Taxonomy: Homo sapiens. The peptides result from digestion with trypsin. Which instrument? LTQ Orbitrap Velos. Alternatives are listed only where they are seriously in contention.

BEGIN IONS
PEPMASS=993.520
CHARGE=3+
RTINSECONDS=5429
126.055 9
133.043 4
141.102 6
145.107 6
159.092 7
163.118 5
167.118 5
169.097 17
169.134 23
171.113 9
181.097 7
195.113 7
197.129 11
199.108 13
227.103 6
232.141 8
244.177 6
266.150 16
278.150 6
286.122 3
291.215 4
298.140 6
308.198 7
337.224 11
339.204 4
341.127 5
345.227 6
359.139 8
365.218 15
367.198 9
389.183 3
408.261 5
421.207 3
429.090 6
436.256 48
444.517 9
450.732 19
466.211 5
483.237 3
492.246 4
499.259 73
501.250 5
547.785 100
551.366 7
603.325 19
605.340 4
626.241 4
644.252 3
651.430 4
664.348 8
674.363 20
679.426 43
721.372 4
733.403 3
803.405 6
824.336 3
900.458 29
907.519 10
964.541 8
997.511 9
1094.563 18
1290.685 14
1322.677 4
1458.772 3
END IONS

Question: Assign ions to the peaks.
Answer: immonium C(cam) 133.04 | PA-CO internal 141.10 | PP-CO internal 167.12 | PA internal 169.10 | PV-CO internal 169.13 | PT-CO internal 171.11 | PT-H2O internal 181.10 | PP internal 195.11 | PV internal 197.13 | PT internal 199.11 | PE internal 227.10 | b1 244.18 | PAP internal 266.15 | PMG internal 286.12 | PEA internal 298.14 | PPL internal 308.20 | PLQ internal 339.20 | PTC(cam)-H2O internal 341.13 | PTC(cam) internal 359.14 | PAPV internal 365.22 | PTPA internal 367.20 | PPPE internal 421.21 | PPLQ internal 436.26 | y8²⁺ 450.73 | PPPEA internal 492.25 | y9²⁺ 499.26 | y10²⁺ 547.79 | b4 551.37 | y5 603.33 | PMGPTC(cam) internal 644.25 | a5 651.43 | PPLQPM internal 664.35 | y6 674.36 | b5 679.43 | y14-NH3²⁺ 721.37 | y7 803.41 | y8 900.46 | b7 907.52 | b8 964.54 | y9 997.51 | y10 1094.56 | y12 1290.69 | b11 1322.68 | y14 1458.77

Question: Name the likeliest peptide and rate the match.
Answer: (itraq4)-VPPLQPMGPTC(cam)PTPAPVPPPEAPSPFR
Probability correct: 99%

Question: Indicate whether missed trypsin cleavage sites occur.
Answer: There are none.